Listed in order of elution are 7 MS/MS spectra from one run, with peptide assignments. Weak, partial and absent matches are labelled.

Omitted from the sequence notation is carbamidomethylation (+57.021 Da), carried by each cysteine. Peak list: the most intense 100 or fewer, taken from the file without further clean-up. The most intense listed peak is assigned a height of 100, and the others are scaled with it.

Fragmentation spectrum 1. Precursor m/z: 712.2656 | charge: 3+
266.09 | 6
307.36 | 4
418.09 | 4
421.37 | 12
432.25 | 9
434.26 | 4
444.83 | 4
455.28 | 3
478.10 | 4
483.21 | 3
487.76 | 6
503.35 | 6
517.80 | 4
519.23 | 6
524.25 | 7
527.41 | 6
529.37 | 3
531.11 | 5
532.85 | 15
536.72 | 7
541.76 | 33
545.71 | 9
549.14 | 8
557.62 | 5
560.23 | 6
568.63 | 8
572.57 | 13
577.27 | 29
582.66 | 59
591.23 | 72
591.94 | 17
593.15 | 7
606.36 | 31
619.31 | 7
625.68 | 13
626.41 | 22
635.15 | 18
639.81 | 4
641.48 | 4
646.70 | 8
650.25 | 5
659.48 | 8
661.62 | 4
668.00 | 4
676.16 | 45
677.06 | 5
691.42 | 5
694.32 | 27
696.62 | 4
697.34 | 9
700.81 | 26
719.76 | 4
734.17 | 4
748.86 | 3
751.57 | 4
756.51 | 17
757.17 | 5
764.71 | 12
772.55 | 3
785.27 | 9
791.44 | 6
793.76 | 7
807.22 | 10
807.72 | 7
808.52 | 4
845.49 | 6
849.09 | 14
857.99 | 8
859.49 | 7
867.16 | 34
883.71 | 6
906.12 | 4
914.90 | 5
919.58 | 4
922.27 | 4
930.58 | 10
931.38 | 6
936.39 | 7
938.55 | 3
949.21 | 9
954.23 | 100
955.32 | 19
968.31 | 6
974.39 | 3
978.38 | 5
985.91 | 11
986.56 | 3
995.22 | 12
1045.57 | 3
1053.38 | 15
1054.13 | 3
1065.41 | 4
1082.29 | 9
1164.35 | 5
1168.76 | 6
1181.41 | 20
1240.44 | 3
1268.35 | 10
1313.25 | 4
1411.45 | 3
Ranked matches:
- CDCRN[Deamidated]TCNVSCTGQNCK [low, 50%]
- CDCRNTCN[Deamidated]VSCTGQNCK [very low, 25%]
- CDCR[Deamidated]NTCNVSCTGQNCK [very low, 20%]
Observed mass: 2133.775 Da
Peak annotations, taking the likeliest candidate: y8 at 954.23; b9++ at 591.23; b9-H2O++ or b9-NH3++ at 582.66; y7 at 867.16; b8++ at 541.76; y5 at 606.36; b9 at 1181.41; y8 13C at 955.32; b10++ at 635.15; b8-H2O++ at 532.85; y9 at 1053.38; b10-H2O++ at 625.68; y3 at 421.37; b16++ at 995.22; b16-H2O++ at 985.91; b10 at 1268.35; y15++ at 930.58; b8 at 1082.29; y4 at 549.14; b14++ at 857.99; b13++ at 793.76; y9++ at 527.41; b7 at 968.31; b15++ at 914.90; b3-H2O at 418.09

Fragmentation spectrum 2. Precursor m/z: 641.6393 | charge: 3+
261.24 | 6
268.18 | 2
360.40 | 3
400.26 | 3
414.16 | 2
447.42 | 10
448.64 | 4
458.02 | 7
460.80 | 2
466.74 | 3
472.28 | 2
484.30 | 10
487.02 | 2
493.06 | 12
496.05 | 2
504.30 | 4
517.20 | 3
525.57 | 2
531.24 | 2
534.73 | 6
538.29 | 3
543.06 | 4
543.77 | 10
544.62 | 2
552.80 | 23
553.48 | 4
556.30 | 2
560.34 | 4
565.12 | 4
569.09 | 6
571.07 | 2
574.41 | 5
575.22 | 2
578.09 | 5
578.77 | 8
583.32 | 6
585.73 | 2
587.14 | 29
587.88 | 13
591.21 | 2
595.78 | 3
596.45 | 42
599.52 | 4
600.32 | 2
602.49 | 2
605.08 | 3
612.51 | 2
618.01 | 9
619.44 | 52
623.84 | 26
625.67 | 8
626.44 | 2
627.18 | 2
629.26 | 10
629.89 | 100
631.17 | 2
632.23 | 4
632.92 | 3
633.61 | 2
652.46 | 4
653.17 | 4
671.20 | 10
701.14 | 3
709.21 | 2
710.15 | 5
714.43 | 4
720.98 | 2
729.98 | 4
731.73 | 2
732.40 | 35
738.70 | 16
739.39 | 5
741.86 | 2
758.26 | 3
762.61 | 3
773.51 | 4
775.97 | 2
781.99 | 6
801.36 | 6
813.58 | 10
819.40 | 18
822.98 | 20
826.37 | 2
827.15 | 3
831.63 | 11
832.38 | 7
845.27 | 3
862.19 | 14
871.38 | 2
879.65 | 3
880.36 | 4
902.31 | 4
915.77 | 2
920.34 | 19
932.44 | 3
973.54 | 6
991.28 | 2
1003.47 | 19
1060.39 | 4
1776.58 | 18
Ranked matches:
- N[Deamidated]RAEAGASSSATSIN[Deamidated]GSVNK [very high, 98%]
Modifications: deamidation on N1 and deamidation on N15; Observed mass: 1921.896 Da; Order not fixed by the main ion series: N1-R2, A3-E4, A5-A7
Peak annotations: y6 at 619.44; b13++ at 596.45; y7 at 732.40; b13-H2O++ at 587.14; b12++ at 552.80; b18-H2O++ at 822.98; b11 at 1003.47; y9 at 920.34; b19 at 1776.58; y8 at 819.40; b16++ at 738.70; b18++ at 831.63; b12-H2O++ at 543.77; b7 at 671.20; y4 at 447.42; y13-H2O++ at 618.01; y2 at 261.24; y8-H2O at 801.36; y10-H2O at 973.54; y5 at 504.30; y7-H2O at 714.43; b8 at 758.26; b9 at 845.27; b10 at 932.44; b10++ at 466.74; y3 at 360.40; y18++ at 826.37; y9++ at 460.80; b4 at 472.28

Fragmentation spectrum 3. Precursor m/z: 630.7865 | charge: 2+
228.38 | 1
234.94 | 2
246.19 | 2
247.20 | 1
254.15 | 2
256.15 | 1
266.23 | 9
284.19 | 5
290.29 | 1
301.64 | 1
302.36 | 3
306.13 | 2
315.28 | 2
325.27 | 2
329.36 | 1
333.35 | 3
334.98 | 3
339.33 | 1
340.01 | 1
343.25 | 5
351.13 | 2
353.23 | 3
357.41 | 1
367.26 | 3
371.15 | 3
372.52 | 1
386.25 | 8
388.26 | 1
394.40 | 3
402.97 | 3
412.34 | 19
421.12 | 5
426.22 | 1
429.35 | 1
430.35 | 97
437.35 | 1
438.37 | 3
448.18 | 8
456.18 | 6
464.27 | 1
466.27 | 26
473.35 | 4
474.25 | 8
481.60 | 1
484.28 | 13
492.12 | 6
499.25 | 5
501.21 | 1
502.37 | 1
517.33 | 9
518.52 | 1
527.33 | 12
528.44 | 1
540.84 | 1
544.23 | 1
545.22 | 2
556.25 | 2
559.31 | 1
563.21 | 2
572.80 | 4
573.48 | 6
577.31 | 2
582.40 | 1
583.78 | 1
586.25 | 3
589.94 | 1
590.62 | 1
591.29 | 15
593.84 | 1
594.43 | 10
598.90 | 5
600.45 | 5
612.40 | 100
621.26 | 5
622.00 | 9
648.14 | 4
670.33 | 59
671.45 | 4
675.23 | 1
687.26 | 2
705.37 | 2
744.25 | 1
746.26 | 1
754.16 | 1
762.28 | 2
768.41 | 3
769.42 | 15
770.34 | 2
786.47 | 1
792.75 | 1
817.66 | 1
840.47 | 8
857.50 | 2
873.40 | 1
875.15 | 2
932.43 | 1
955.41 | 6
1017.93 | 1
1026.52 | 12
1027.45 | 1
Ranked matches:
- SM[Oxidation]ADAVGGGLGGN[Ammonia-loss]R [moderate, 70%]
Observed mass: 1259.558 Da
Peak annotations: y8 at 670.33; y9 at 769.42; b6 at 591.29; y12 at 1026.52; parent-H2O++ at 622.00; b5-H2O at 474.25; y4 at 386.25; y10 at 840.47; y11 at 955.41; b5 at 492.12; b4 at 421.12; y5 at 499.25; b7 at 648.14; y8 13C at 671.45; y6 at 556.25; b8 at 705.37; y9 13C at 770.34; y12 13C at 1027.45

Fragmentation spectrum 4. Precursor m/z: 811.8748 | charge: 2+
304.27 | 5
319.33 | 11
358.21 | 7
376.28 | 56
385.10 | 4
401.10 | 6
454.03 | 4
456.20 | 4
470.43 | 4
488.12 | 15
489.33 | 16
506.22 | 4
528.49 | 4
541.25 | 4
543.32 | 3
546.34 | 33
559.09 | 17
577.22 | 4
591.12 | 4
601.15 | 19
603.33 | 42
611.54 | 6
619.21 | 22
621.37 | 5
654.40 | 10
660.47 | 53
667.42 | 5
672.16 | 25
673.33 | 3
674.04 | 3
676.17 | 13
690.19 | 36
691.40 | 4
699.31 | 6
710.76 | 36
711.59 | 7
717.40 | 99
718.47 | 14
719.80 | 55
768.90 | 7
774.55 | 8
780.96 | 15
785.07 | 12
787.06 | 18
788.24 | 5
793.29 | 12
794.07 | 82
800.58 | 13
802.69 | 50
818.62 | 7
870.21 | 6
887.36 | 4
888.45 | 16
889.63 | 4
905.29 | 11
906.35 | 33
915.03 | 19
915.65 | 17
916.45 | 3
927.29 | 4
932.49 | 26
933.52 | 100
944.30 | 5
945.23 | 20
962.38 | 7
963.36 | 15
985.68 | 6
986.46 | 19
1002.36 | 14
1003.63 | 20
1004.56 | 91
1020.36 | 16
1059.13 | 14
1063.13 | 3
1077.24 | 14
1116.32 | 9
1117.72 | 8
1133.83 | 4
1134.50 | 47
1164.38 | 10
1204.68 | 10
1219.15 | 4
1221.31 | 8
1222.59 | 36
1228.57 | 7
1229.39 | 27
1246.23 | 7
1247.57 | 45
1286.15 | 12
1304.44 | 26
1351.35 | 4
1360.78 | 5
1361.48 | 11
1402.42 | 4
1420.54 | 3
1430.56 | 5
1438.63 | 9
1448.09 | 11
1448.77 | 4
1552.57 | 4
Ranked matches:
- AISESMAN[Deamidated]TGGGGLGGSR [very high, 99%]
Modifications: deamidation on N8; Observed mass: 1621.735 Da; Order not fixed by the main ion series: A1-I2, S3-E4, N8-T9, G16-S17
Peak annotations: y11 at 933.52; y9 at 717.40; y12 at 1004.56; y4 at 376.28; y16++ at 719.80; y8 at 660.47; parent-H2O++ at 802.69; b13 at 1134.50; b14 at 1247.57; y7 at 603.33; y14 at 1222.59; b7 at 690.19; b9 at 906.35; y6 at 546.34; b6 at 619.21; b6-H2O at 601.15; y12-H2O at 986.46; y5 at 489.33; b9-H2O at 888.45; b11 at 1020.36; b5 at 488.12; b10 at 963.36; b11-H2O at 1002.36; y9 13C at 718.47; y3 at 319.33; y16 at 1438.63; y4-H2O at 358.21; y9-H2O at 699.31; b17-H2O at 1430.56; b17 at 1448.77; b9-H2O 13C at 889.63

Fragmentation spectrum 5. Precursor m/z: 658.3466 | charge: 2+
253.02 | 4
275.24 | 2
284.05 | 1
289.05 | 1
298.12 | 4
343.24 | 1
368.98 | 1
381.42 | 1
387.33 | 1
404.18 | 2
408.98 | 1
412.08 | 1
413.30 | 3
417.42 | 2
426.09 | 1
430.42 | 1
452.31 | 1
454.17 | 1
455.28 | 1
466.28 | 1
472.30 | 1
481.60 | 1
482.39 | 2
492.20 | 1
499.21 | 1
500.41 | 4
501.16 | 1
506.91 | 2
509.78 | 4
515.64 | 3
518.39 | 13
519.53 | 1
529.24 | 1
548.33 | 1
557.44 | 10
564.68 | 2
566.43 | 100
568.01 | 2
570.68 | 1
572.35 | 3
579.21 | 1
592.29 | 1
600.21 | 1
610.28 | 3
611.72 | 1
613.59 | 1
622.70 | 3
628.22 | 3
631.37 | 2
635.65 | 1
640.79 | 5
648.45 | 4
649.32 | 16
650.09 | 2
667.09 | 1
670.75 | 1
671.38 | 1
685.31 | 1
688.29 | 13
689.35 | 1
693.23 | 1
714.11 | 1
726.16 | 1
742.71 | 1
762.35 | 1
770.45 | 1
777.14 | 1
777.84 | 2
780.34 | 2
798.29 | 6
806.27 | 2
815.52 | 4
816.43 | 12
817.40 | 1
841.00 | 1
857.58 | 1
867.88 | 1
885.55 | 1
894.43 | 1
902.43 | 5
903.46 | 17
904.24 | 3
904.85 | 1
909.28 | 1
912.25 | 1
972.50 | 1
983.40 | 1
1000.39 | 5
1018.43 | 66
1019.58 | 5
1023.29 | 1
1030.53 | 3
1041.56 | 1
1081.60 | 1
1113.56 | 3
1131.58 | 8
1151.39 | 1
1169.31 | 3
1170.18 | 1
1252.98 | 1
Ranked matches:
- QGRWR[Deamidated]INEQK [low, 55%]
- QGR[Deamidated]WRINEQK [very low, 5%]
- Q[Deamidated]GRWRINEQK [very low, 5%]
Observed mass: 1314.679 Da
Peak annotations, taking the likeliest candidate: parent-H2O++ at 649.32; y4 at 518.39; b6 at 798.29; y8-NH3 at 1113.56; y5 at 631.37; b6-H2O at 780.34; y4 13C at 519.53

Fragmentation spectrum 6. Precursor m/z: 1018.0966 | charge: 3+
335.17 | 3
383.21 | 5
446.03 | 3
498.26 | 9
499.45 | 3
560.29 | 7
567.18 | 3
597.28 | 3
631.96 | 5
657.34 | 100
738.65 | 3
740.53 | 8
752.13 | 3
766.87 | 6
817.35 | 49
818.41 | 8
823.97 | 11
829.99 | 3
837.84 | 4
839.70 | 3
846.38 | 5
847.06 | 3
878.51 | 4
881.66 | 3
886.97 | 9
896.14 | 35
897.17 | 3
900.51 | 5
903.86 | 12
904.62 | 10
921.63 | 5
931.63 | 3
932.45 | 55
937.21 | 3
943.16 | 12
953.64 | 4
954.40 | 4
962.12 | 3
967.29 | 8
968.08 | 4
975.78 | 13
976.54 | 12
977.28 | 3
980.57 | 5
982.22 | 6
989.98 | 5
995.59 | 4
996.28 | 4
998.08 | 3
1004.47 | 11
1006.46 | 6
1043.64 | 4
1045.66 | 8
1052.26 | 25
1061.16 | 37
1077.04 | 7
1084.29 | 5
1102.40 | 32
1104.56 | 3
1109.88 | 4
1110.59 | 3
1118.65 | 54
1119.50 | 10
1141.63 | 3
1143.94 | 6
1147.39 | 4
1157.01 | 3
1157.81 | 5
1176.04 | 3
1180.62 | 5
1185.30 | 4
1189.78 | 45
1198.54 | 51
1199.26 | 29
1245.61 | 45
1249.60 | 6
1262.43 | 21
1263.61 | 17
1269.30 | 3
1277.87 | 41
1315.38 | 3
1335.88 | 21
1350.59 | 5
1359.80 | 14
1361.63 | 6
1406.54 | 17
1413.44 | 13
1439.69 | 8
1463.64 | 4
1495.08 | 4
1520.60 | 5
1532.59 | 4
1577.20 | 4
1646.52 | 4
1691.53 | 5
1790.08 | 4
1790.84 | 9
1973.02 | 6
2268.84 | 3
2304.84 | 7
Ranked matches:
- IIRN[Deamidated]GGQCSCVCGGGNVCGIDCPPQCR [high, 95%]
Modifications: deamidation on N4; Observed mass: 3051.268 Da; Order not fixed by the main ion series: G6-Q7, S9-C10, G15-N16, P24-Q25
Peak annotations: y5 at 657.34; y7 at 932.45; b21++ at 1118.65; b22++ at 1198.54; y6 at 817.35; y23++ at 1277.87; b20++ at 1061.16; b17++ at 896.14; y9 at 1102.40; b20-H2O++ or b20-NH3++ at 1052.26; y10 at 1262.43; y24++ at 1335.88; y10 13C at 1263.61; b12 at 1406.54; b25++ at 1359.80; b18++ at 975.78; y25++ at 1413.44; y16++ at 903.86; y25+++ at 943.16; y15++ at 823.97; b19++ at 1004.47; b17-H2O++ at 886.97; b4 at 498.26; b17 at 1790.84; b26++ at 1439.69; y6 13C at 818.41; y19++ at 1077.04; y4 at 560.29; y13++ at 766.87; y22++ at 1249.60; y11 at 1361.63; b8 at 900.51; b16++ at 846.38; b3 at 383.21; b25-H2O++ at 1350.59; b14 at 1520.60; y17++ at 953.64; b10 at 1147.39; b13 at 1463.64; y13 at 1532.59; y15 at 1646.52; y2 at 335.17; y20++ at 1157.01; b4 13C at 499.45

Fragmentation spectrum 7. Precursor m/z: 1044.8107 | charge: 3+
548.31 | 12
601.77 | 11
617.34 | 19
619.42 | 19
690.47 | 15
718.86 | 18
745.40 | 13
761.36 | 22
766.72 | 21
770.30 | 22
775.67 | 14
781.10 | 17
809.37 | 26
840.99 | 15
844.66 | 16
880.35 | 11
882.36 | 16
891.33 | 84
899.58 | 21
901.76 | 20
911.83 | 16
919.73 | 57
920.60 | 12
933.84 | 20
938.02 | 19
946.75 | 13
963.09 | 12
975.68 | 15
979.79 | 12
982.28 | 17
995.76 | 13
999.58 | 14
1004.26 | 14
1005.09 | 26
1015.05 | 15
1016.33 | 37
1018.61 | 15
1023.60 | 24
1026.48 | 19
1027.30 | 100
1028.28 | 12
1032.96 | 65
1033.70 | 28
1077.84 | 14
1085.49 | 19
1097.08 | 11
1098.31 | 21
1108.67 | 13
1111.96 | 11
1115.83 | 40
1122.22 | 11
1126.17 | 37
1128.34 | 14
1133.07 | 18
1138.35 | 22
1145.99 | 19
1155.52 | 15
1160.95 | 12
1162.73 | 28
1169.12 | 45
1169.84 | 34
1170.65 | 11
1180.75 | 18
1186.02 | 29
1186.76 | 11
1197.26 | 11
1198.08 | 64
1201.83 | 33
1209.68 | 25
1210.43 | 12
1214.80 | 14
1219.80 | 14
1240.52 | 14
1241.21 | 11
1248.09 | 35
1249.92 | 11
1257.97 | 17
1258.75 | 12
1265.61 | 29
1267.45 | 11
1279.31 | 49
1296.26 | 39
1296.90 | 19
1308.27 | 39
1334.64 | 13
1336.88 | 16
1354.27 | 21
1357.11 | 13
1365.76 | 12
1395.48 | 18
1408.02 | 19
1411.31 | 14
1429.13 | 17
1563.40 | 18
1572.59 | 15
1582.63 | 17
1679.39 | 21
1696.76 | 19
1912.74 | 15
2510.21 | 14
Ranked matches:
- GFNGGGLNM[Oxidation]GGFDN[Deamidated]GGLNTDGFNGGGLNTGGLR via the M+1 peak [low, 60%]
- GFN[Deamidated]GGGLNM[Oxidation]GGFDNGGLNTDGFNGGGLNTGGLR via the M+1 peak [very low, 15%]
- GFNGGGLNM[Oxidation]GGFDNGGLN[Deamidated]TDGFNGGGLNTGGLR via the M+1 peak [very low, 5%]
Observed mass: 3131.410 Da (M+1 peak)
Peak annotations, taking the likeliest candidate: b23++ at 1115.83; b26++ at 1201.83; y12 at 1162.73; b19++ at 899.58; y6 at 617.34; b18 at 1696.76; b15-NH3 at 1395.48; b27++ at 1257.97; b17 at 1582.63; y9 at 844.66; b20 at 1912.74; y16++ at 775.67; y22++ at 1077.84; y13 at 1219.80; b13 at 1240.52; y21++ at 1004.26; y20++ at 946.75; y14 at 1334.64; b29++ at 1365.76

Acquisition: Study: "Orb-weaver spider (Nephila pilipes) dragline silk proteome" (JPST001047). Sample from Nephila pilipes. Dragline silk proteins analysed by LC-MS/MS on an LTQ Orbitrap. The sample: material: dragline silk. The enzyme used for digestion was trypsin. The mass spectrometer was LTQ Orbitrap. MS2 resolution: low (0.5 m/z tolerance).